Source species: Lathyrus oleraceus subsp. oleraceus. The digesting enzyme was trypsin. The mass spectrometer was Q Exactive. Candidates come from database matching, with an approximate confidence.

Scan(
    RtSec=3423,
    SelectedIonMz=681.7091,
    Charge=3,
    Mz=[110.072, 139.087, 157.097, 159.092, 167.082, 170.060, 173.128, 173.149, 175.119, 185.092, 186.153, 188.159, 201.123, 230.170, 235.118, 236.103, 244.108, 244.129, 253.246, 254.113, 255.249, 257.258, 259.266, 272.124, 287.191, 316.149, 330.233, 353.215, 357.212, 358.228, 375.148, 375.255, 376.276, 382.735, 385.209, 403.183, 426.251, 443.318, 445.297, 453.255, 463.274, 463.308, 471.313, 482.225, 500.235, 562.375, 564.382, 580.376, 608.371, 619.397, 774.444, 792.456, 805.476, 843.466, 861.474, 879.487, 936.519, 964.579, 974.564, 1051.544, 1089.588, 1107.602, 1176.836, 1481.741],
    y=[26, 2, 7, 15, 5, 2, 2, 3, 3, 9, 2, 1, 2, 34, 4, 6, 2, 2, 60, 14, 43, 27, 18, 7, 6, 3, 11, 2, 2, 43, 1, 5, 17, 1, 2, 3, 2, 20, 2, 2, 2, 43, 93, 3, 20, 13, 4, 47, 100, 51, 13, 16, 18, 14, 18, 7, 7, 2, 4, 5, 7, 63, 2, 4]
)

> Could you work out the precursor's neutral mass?
2042.105 Da. Working: subtract the proton mass 1.00728 from the m/z, then multiply by 3.

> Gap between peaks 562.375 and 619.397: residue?
Here the gap is 57.022, a match for glycine (G) with its residue mass of 57.021.

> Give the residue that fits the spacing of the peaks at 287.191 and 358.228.
The gap comes to 71.037. The residue that fits is alanine (A), residue mass 71.037.

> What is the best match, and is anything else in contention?
(+229.16)-GALHPSSLDMWGVSK(+229.16)
How sure: high, 99%

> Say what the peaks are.
- y1 +K(+229.16), 376.276
- y2 +S, 463.308
- y3 +V, 562.375
- y4 +G, 619.397
- y5 +W, 805.476
- y6 +M, 936.519
- y7 +D, 1051.544
- b1 +(+229.16)-G, 287.191
- b2 +A, 358.228
- b3 +L, 471.313
- b4 +H, 608.371
- b5++ +P, 353.215
- b6 +S, 792.456
- b7 +S, 879.487
- b9 +LD, 1107.602
- b12 +MWG, 1481.741
- y2-H2O, 445.297
- b6-H2O, 774.444
- b7-H2O, 861.474
- b8-H2O, 974.564
- b9-H2O, 1089.588
- a2, 330.233
- a3, 443.318
- a4, 580.376
- internal GV, 157.097
- internal PS-H2O, 167.082
- internal SL-CO, 173.128
- internal PS, 185.092
- internal SL, 201.123
- internal HP, 235.118
- internal WG, 244.108
- internal GVS, 244.129
- internal PSS-H2O, 254.113
- internal PSS, 272.124
- internal SLD, 316.149
- internal MWG, 375.148
- internal PSSL, 385.209
- internal SSLD, 403.183
- internal PSSLD, 500.235
- imm(H), 110.072
- imm(W), 159.092
- whole tag, 230.170

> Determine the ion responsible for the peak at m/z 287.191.
At m/z 287.191 the ion is b1, which denotes the first residue (G), charge 1+.